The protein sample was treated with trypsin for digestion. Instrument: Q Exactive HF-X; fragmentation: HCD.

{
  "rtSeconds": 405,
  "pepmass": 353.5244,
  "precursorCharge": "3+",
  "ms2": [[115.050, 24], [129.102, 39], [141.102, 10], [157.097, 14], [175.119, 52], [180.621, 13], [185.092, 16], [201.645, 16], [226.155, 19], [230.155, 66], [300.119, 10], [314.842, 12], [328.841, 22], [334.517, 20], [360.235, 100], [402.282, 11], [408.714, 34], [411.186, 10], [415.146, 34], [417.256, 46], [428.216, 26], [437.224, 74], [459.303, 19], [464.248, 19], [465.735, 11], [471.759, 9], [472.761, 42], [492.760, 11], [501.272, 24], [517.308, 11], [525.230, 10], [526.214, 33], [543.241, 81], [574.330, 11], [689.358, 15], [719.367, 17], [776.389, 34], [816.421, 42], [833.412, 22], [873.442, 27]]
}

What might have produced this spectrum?
KPSDDVK[GG]R
Assignment confidence: confident

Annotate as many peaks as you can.
157.097 b3++; 175.119 y1; 226.155 b2; 300.119 int. PSD; 411.186 b4-NH3; 415.146 int. PSDD; 417.256 y2; 428.216 b4; 465.735 y7++; 525.230 b5-H2O; 526.214 b5-NH3; 543.241 b5; 833.412 y6